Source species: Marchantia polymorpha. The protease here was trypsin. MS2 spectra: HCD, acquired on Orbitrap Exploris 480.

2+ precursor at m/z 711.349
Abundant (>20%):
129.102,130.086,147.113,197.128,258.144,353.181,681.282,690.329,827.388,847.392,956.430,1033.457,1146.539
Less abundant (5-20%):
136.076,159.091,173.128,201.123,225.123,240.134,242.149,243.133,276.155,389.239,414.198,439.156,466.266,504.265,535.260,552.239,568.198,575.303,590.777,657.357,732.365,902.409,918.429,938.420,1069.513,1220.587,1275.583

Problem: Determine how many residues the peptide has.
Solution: 12 amino acid residues.

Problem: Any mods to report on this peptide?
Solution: Yes, modified as follows: cyclisation to pyroglutamate on the N-terminus.

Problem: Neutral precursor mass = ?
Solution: That works out to 1420.683 Da: (m/z − 1.00728) × 2.

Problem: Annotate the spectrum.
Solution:
y1: 147.11
y2: 276.16
y3: 389.24
y4: 504.27
y5: 575.30
y6: 690.33
y7: 827.39
y7++: 414.20
y8: 956.43
y9: 1069.51
y9++: 535.26
b2: 225.12
b3: 353.18
b4: 466.27
b6: 732.37
b7: 847.39
b8: 918.43
b9: 1033.46
b10: 1146.54
b11: 1275.58
y1-H2O: 129.10
y1-NH3: 130.09
y2-H2O: 258.14
y8-H2O: 938.42
y10-NH3++: 590.78
a2: 197.13
internal-LQ: 242.15
internal-LE: 243.13
internal-HDAD: 439.16

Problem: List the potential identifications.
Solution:
* (pyro)-QLQLEHDADLEK, very high

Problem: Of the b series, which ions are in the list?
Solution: b2, b3, b4, b6, b7, b8, b9, b10 and b11.

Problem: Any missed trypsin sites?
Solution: None were missed.

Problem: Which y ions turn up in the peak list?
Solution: y1, y2, y3, y4, y5, y6, y7, y8 and y9.

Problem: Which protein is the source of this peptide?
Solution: CNNM transmembrane domain-containing protein (AXG93_1406s1080, A0A176W2T7), residues 348 to 359; it is shared, with other genes numbering 1.